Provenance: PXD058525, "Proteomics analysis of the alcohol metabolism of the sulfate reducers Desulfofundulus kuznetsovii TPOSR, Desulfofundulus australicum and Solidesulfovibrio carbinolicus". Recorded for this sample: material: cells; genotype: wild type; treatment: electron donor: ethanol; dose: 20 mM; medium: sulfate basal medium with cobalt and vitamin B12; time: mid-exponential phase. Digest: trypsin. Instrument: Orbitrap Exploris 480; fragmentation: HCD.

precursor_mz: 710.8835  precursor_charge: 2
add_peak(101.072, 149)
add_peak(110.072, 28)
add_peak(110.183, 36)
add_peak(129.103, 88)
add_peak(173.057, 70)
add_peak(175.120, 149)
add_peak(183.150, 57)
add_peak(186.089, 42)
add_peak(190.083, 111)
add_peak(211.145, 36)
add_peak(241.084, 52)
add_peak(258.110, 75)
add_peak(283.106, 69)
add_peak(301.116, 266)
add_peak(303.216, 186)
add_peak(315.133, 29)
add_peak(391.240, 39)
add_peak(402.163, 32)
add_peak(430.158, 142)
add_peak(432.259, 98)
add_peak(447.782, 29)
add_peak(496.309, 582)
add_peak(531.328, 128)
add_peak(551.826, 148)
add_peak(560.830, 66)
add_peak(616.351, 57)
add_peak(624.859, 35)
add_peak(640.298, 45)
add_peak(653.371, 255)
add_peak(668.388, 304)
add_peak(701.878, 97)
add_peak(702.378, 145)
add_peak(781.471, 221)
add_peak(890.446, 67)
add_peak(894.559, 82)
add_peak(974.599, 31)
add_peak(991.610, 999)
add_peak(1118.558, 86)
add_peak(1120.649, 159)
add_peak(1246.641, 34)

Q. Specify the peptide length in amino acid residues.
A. 12 residues in total.

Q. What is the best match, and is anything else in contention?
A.
1. DGQEPILHVEKR, near certain, 99%

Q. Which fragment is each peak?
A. 101.072: Imm-Q | 110.072: Imm-H | 173.057: b2 | 175.120: y1 | 183.150: int(PI-CO) | 186.089: int(GQ) | 211.145: int(PI) | 258.110: int(QE) | 283.106: b3-H2O | 301.116: b3 | 303.216: y2 | 315.133: int(GQE) | 391.240: y6++ | 402.163: a4 | 430.158: b4 | 432.259: y3 | 447.782: y7++ | 496.309: y8++ | 531.328: y4 | 551.826: y9-H2O++ | 560.830: y9++ | 616.351: y10-NH3++ | 624.859: y10++ | 640.298: b6 | 653.371: y11++ | 668.388: y5 | 701.878: p-H2O++ | 702.378: p-NH3++ | 781.471: y6 | 890.446: b8 | 894.559: y7 | 991.610: y8 | 1118.558: b10 | 1120.649: y9 | 1246.641: b11

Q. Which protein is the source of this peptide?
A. Acyl-CoA dehydrogenase (C3Y92_01775, A0A4P6HGH3, Solidesulfovibrio carbinolicus), residues 175 to 186.